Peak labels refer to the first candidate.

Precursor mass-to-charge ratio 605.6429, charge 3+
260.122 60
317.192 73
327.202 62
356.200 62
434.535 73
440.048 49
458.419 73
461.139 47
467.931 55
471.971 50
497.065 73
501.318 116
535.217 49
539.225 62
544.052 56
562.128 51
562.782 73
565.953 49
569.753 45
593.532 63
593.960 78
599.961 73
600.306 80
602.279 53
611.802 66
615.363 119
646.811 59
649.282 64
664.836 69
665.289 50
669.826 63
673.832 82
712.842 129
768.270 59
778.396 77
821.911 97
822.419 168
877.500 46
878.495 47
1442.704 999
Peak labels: 260.122 (b(3)); 317.192 (y(3)); 327.202 (internal AIAA); 501.318 (y(5)); 599.961 (parent-NH3+++); 615.363 (y(6)); 649.282 (b(12)-NH3++); 665.289 (internal PSHEDV); 712.842 (y(13)-H2O++); 778.396 (y(14)++); 821.911 (y(15)++); 822.419 (y(15)++ isotope); 877.500 (y(8)); 1442.704 (y(13))
Top candidate: TASIPSHEDVYNAIAAR, good
Mods: none; Molecular formula: C78H123N23O27; Monoisotopic mass: 1813.8959 Da; Precursor mass error: +6.1 ppm; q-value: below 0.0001; Protein: GntR-family transcriptional regulator (CCNA_00824, A0A0H3C5M5); Protein positions: 190-206; Protein's organism: Caulobacter vibrioides

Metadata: The sample material stems from Caulobacter vibrioides NA1000. Sample details: strain: NA1000; medium: PYE. Peptides were generated by digestion with trypsin. MS instrument: timsTOF Pro.